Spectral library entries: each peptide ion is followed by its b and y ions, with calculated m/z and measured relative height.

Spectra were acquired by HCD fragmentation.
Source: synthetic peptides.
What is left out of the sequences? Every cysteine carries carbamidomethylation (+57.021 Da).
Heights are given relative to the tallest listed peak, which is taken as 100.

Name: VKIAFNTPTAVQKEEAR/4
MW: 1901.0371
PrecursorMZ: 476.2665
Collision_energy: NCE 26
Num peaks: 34
175.119 2 y1
188.103 1 y3++
228.171 6 b2
246.156 7 y2
316.672 1 y5++
337.205 2 b6++
341.255 1 b3
375.199 3 y3
376.872 23 y10+++
380.701 2 y6++
387.729 3 b7++
410.554 2 y11+++
412.292 2 b4
430.235 5 y7++
465.754 13 y8++
486.779 1 b9++
504.241 7 y4
516.278 18 y9++
521.271 10 y14+++
552.970 4 b15+++
559.360 3 b5
564.804 100 y10++
601.664 3 y16+++
615.328 10 y11++
632.336 8 y5
672.349 2 y12++
673.403 8 b6
745.884 1 y13++
760.395 7 y6
774.451 3 b7
781.402 1 y14++
859.463 3 y7
930.500 3 y8
1031.548 2 y9

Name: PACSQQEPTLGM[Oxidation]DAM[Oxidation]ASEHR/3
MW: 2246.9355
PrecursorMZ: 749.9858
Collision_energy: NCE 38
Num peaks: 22
169.097 42 b2
175.119 76 y1
300.148 4 y5++
312.178 93 y2
329.128 74 b3
373.666 5 y6++
416.160 22 b4
441.220 22 y3
466.698 6 y8++
528.253 60 y4
544.218 50 b5
568.727 5 y10++
599.290 87 y5
625.269 5 y11++
672.277 59 b6
724.319 7 y13++
746.325 38 y6
801.320 100 b7
817.362 34 y7
932.389 32 y8
999.420 25 b9
1136.446 27 y10

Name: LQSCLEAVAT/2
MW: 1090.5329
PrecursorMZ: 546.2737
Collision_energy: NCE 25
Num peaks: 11
120.066 5 y1
191.103 11 y2
242.150 100 b2
329.182 7 b3
489.213 3 b4
602.297 3 b5
731.339 12 b6
802.376 24 b7
850.398 4 y8
901.445 15 b8
972.482 2 b9

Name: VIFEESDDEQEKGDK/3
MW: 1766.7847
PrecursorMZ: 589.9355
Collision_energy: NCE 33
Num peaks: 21
147.113 23 y1
213.160 52 b2
262.140 4 y2
319.161 31 y3
360.228 3 b3
447.256 24 y4
474.717 8 y8++
532.231 9 y9++
575.747 27 y10++
576.299 7 y5
640.268 44 y11++
704.357 14 y6
704.789 35 y12++
778.323 100 y13++
833.400 13 y7
834.865 9 y14++
948.427 19 y8
1063.454 18 y9
1150.486 33 y10
1279.528 30 y11
1408.571 8 y12

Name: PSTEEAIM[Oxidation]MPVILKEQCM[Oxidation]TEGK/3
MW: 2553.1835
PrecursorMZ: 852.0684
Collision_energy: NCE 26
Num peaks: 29
147.113 18 y1
185.092 37 b2
204.134 23 y2
286.140 16 b3
333.177 17 y3
415.182 25 b4
544.225 44 b5
615.262 48 b6
620.289 14 y10++
676.831 15 y11++
728.346 37 b7
774.892 43 y13++
840.412 73 y14++
843.428 66 b15++
875.382 25 b8
913.930 75 y15++
970.472 78 y16++
998.392 29 y8
1005.990 100 y17++
1070.511 61 y18++
1126.487 23 y9
1135.033 22 y19++
1185.557 51 y20++
1202.543 21 b11
1229.073 58 y21++
1239.571 27 y10
1315.627 14 b12
1352.655 16 y11
1548.776 17 y13

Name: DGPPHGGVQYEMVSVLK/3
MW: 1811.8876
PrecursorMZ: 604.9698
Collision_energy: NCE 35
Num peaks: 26
147.113 100 y1
173.056 13 b2
260.197 58 y2
270.108 7 b3
338.707 4 y6++
359.169 12 b8++
359.265 19 y3
367.161 2 b4
423.199 22 b9++
446.297 57 y4
484.760 4 y8++
504.220 10 b5
504.730 9 b10++
545.366 44 y5
561.242 6 b6
569.252 6 b11++
618.263 20 b7
676.406 70 y6
717.331 55 b8
723.874 3 y13++
805.449 43 y7
820.927 4 y15++
845.390 51 b9
968.512 31 y8
1008.453 10 b10
1137.496 6 b11

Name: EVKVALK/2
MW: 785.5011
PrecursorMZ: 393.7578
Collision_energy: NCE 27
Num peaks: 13
147.113 100 y1
229.118 7 b2
260.197 32 y2
279.702 20 y5++
329.237 25 y6++
331.234 50 y3
357.213 2 b3
430.302 50 y4
456.282 4 b4
527.319 10 b5
558.397 66 y5
640.403 12 b6
657.466 6 y6

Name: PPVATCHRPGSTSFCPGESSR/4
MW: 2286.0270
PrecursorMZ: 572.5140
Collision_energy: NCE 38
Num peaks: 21
175.119 10 y1
195.113 3 b2
262.151 3 y2
294.181 6 b3
316.654 26 y6++
349.183 13 y3
365.218 5 b4
396.669 4 y7++
460.232 4 b8++
466.266 1 b5
478.226 8 y4
535.247 32 y5
580.785 3 b11++
626.297 7 b6
631.309 9 b12++
632.300 100 y6
674.825 29 b13++
748.359 10 b14++
763.356 2 b7
792.331 6 y7
919.457 3 b8

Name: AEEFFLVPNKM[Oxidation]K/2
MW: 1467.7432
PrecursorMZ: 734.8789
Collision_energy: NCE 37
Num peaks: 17
147.113 4 y1
201.087 100 b2
294.148 20 y2
330.130 56 b3
366.707 1 y6++
422.243 17 y3
477.198 14 b4
496.784 1 y8++
536.286 7 y4
624.266 5 b5
633.339 90 y5
732.407 18 y6
737.350 2 b6
845.491 8 y7
992.560 6 y8
1139.628 1 y9
1268.671 1 y10